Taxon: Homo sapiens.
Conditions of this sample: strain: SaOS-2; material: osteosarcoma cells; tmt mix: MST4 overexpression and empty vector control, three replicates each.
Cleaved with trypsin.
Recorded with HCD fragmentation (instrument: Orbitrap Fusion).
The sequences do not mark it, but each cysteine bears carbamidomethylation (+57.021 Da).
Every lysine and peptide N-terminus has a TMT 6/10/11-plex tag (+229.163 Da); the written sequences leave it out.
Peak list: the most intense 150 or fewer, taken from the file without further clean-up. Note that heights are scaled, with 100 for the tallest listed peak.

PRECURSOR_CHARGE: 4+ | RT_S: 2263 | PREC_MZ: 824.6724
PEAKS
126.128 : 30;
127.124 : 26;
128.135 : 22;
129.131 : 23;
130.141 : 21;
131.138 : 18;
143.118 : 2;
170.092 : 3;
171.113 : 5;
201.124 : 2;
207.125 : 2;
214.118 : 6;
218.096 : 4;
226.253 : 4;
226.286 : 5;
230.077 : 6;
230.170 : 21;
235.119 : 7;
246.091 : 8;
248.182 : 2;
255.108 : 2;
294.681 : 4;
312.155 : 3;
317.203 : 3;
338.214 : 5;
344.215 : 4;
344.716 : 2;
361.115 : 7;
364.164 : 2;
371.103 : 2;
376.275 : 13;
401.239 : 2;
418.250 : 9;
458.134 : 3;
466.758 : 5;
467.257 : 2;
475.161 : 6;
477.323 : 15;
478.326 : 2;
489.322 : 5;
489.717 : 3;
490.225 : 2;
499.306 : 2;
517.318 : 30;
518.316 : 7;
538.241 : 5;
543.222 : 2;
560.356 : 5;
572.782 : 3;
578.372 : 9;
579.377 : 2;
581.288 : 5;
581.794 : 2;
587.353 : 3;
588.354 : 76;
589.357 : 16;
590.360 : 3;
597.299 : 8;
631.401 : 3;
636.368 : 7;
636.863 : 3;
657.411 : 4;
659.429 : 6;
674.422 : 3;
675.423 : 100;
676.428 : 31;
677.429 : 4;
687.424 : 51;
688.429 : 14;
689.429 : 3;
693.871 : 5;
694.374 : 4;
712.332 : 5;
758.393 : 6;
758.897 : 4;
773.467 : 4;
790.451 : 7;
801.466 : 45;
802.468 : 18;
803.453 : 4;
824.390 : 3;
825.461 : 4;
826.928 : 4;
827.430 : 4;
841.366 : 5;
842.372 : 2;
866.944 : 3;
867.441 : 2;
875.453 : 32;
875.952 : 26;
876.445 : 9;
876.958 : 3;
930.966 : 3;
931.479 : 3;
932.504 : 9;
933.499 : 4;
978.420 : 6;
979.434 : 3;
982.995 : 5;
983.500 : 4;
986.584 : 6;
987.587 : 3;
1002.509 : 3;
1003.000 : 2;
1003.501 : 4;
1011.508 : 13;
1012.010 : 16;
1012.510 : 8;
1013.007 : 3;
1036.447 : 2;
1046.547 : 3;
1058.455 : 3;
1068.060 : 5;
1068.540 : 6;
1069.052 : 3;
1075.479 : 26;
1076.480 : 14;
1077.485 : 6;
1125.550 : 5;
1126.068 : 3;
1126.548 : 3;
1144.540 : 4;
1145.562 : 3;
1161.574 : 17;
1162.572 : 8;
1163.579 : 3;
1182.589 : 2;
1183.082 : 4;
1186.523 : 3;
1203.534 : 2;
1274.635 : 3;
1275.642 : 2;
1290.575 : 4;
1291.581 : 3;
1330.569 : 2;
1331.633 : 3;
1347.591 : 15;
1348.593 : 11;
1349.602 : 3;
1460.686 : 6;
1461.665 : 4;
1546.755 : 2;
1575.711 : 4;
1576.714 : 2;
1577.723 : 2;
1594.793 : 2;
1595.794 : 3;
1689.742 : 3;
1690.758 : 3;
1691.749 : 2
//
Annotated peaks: y1 376.28 | y2 477.32 | y3 578.37 | y4 675.42 | y4^2+ 338.21 | y5 790.45 | y7 986.58 | y9^2+ 636.37 | y10^2+ 693.87 | y11^2+ 758.39 | y12^2+ 826.93 | y13^2+ 875.45 | y15^2+ 983.00 | y16^2+ 1011.51 | y17^2+ 1068.06 | y18^2+ 1125.55 | y19^2+ 1182.59 | b1 317.20 | b2 418.25 | b3 517.32 | b4 588.35 | b5 687.42 | b6 801.47 | b7 932.50 | b8 1046.55 | b9 1161.57 | b13 1546.76 | b25^2+ 1460.69 | y3-H2O 560.36 | y4-H2O 657.41 | y13-NH3^2+ 866.94 | y14-NH3^2+ 930.97 | y16-H2O^2+ 1002.51 | b3-H2O 499.31 | b9-NH3 1144.54 | a3 489.32 | a5 659.43 | a6 773.47 | internal-VA-CO 143.12 | internal-VA 171.11 | internal-TV 201.12 | internal-PH-CO 207.13 | internal-VN 214.12 | internal-NM-CO 218.10 | internal-ND 230.08 | internal-PH 235.12 | internal-NM 246.09 | internal-PVD 312.16 | internal-MND 361.12 | internal-PHE 364.16 | internal-NMND 475.16 | intact tag 230.17 | reporter ion 126.13 | reporter ion 127.12 | reporter ion 128.14 | reporter ion 129.13 | reporter ion 130.14 | reporter ion 131.14 | y2 M+1 478.33 | y3 M+1 579.38 | b4 M+1 589.36 | b4 M+2 590.36 | y4 M+1 676.43 | y4 M+2 677.43 | b5 M+1 688.43 | b5 M+2 689.43 | y10^2+ M+1 694.37 | y11^2+ M+1 758.90 | b6 M+1 802.47 | y12^2+ M+1 827.43 | y13-NH3^2+ M+1 867.44 | y13^2+ M+1 875.95 | y15^2+ M+1 983.50 | y7 M+1 987.59 | y16^2+ M+1 1012.01 | y16^2+ M+2 1012.51 | y16^2+ M+3 1013.01 | b9 M+1 1162.57 | b9 M+2 1163.58 | y19^2+ M+1 1183.08
First choice: STVAVNMNDLGSQPHEDREPVDPTTK (very strong)
Formula: C133[13C]8H229N37[15N]2O49S | Monoisotopic mass: 3294.6556 Da | Neutral mass: 3294.660 Da